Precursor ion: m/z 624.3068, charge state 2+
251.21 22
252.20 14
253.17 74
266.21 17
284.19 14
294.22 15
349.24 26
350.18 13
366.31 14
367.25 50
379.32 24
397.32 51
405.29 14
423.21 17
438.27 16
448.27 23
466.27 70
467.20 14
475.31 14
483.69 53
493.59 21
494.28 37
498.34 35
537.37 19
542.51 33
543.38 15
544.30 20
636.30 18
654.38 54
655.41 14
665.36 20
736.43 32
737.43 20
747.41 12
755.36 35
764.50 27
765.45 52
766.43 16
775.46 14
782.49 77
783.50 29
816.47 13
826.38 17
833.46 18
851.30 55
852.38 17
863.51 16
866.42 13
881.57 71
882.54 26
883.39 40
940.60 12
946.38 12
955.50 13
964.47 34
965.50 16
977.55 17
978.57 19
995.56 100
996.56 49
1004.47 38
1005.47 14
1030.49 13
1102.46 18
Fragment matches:
y2 +HK 284.19
y3 +L 397.32
y6 +AAD 654.38
y7 +Q 782.49
y8 +V 881.57
y9 +N 995.56
y9++ 498.34
b2 +DH 253.17
b3 +N 367.25
b4 +V 466.27
b6 +QA 665.36
b7 +A 736.43
b8 +D 851.30
b9 +L 964.47
y2-H2O 266.21
y3-H2O 379.32
y7-H2O 764.50
y8-H2O 863.51
y9-H2O 977.55
y9-NH3 978.57
b3-H2O 349.24
b4-H2O 448.27
b8-H2O 833.46
a4 438.27
b4 isotope 467.20
y6 isotope 655.41
b7 isotope 737.43
y7 isotope 783.50
b8 isotope 852.38
y8 isotope 882.54
b9 isotope 965.50
y9 isotope 996.56
What it could be:
- DHNVQAADLHK - very strong, 99%
Modifications: none
From protein: 2-oxoglutarate-dependent ethylene/succinate-forming enzyme (B9G79_16060, A0A1Z3NBX3)
Taxon: Bdellovibrio bacteriovorus

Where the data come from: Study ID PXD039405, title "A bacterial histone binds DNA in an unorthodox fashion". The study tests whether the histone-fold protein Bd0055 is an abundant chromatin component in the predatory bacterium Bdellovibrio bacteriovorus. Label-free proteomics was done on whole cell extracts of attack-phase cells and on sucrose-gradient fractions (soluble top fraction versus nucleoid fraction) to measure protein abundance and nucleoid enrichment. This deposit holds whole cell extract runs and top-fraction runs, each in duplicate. Peptides were generated by digestion with trypsin. How were the ions fragmented? By CID. Fragment tolerance: 0.5 m/z.